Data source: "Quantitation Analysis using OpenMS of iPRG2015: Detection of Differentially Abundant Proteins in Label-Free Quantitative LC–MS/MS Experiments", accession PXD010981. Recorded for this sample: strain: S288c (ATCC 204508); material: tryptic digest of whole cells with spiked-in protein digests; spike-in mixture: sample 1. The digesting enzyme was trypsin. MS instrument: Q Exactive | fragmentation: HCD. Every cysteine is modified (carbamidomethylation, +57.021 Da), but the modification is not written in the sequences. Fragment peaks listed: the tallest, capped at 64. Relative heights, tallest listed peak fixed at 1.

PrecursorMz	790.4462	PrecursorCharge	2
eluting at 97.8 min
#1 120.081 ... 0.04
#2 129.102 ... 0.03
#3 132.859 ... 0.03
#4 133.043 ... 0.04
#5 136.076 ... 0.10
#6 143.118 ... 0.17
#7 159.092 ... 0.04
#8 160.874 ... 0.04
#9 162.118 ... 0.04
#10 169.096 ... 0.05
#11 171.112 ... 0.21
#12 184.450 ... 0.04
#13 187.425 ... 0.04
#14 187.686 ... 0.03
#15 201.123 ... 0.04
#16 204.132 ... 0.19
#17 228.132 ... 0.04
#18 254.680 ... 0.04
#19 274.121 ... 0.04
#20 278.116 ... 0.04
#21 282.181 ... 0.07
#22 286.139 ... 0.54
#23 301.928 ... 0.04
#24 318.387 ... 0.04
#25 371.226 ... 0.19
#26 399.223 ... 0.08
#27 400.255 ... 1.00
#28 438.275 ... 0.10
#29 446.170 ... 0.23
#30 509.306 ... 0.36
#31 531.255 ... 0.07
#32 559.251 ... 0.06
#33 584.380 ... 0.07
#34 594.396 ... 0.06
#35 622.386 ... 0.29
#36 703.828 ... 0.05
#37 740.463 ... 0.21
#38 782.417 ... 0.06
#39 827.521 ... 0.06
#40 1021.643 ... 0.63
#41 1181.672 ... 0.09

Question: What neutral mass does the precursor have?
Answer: 1578.878 Da [(m/z − 1.00728) × 2].

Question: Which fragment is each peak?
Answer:
- y4, 400.255
- y11, 1021.643
- b3, 286.139
- internal PALGVA, 509.306
- y8, 740.463
- b2, 171.112
- a4, 371.226
- y2, 204.132
- a2, 143.118
- y12, 1181.672
- b4, 399.223
- internal PAL, 282.181
- y6, 584.380
- a5, 531.255
- b5, 559.251
- internal PA, 169.096
- internal LC, 274.121
- internal GVA, 228.132
- immonium C(cam), 133.043
- y1-18, 129.102

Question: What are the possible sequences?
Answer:
- GLDLCPALGVAIPVGK (0.99)

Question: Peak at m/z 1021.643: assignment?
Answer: m/z 1021.643, ion y11, the last 11 residues (PALGVAIPVGK), charge 1+.